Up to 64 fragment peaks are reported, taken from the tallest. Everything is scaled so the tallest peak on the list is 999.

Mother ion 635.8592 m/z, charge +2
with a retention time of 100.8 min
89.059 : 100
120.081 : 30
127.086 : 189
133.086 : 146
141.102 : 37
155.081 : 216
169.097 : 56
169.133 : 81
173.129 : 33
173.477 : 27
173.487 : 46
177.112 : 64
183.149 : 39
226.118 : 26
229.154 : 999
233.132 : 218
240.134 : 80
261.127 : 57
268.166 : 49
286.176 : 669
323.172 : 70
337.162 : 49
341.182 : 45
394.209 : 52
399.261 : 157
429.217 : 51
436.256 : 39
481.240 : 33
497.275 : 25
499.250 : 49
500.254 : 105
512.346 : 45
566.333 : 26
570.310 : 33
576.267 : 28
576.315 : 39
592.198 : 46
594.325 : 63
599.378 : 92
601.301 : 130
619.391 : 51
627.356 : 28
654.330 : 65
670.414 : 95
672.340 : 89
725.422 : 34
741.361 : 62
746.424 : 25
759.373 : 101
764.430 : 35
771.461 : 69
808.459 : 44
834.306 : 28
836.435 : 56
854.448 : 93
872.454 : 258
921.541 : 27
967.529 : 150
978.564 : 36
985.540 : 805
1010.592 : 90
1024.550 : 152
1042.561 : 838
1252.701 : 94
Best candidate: M[Oxidation]LPAATASLLGPL
Probability correct: 99%
Modified residues: oxidation on M1; Theoretical neutral mass: 1269.7003 Da; Mass error: +2.8 ppm; Intensity explained: 82%; Source protein: Procollagen C-endopeptidase enhancer 1 (PCOLCE, Q15113); Protein's organism: Homo sapiens; Measured neutral mass: 1269.704 Da; Order taken from the database: M1-L2, P3-A4, P12-L13
Annotated peaks: {"127.086": "int. GP-28", "141.102": "int. PA-28", "155.081": "int. GP", "169.097": "int. PA", "229.154": "y2", "233.132": "a2", "240.134": "int. PAA", "261.127": "b2", "268.166": "y3-18", "286.176": "y3", "341.182": "int. PAAT", "399.261": "y4", "429.217": "b4", "436.256": "b5-64", "499.250": "int. PAATAS", "500.254": "b5", "512.346": "y5", "599.378": "y6", "601.301": "b6", "654.330": "b7-18", "670.414": "y7", "672.340": "b7", "741.361": "b8-18", "759.373": "b8", "771.461": "y8", "808.459": "b9-64", "854.448": "b9-18", "872.454": "b9", "921.541": "b10-64", "967.529": "b10-18", "978.564": "b11-64", "985.540": "b10", "1010.592": "y11", "1024.550": "b11-18", "1042.561": "b11"}

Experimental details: Sample organism: Homo sapiens. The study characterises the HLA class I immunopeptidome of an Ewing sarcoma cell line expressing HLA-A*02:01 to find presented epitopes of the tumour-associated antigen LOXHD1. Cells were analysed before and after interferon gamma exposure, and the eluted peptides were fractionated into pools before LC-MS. Experimental condition: run type: fraction series; strain: SK-N-MC expressing HLA-A*02:01; material: cells; health: Ewing sarcoma; treatment: untreated; extract: HLA class I peptides (bb7.2 immunoprecipitation); fraction: 9. Digestion enzyme: none used. Mass spectrometer used: Orbitrap Fusion.